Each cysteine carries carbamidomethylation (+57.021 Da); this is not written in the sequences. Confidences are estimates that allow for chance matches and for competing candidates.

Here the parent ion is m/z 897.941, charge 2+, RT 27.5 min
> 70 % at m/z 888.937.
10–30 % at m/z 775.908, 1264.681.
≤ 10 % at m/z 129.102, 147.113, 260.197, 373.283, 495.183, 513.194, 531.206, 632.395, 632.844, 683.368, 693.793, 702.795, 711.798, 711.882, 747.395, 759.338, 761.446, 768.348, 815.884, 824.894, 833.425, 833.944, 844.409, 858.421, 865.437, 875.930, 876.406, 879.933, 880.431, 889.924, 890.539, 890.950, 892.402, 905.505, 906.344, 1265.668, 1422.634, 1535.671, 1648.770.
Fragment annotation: 147.11 y1 +K, 260.20 y2 +I, 373.28 y3 +I, 632.40 y6 +STA, 761.45 y7 +E, 1264.68 y11, 632.84 y11 2+, 683.37 y12 2+ +T, 711.88 y13 2+ +G, 747.40 y14 2+ +A, 775.91 y15 2+ +G, 833.43 y16 2+ +D, 531.21 b6, 906.34 b9 +PYD, 711.80 b14 2+, 1535.67 b15 +I, 768.35 b15 2+, 1648.77 b16 +I, 824.89 b16 2+, 129.10 y1-H2O, 513.19 b6-H2O, 702.80 b14-H2O 2+, 759.34 b15-H2O 2+, 815.88 b16-H2O 2+, 888.94 precursor-H2O 2+
Leading candidate: EDGAGTPYDKESTAIIK, 0.99
Chemical formula: C77H123N19O30
Monoisotopic mass: 1793.8683 Da
Explained intensity: 85%
Precursor neutral mass: 1793.867 Da

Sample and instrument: Experimental condition: run type: standard. Fragmentation mode: HCD. Origin: chemical peptide synthesis.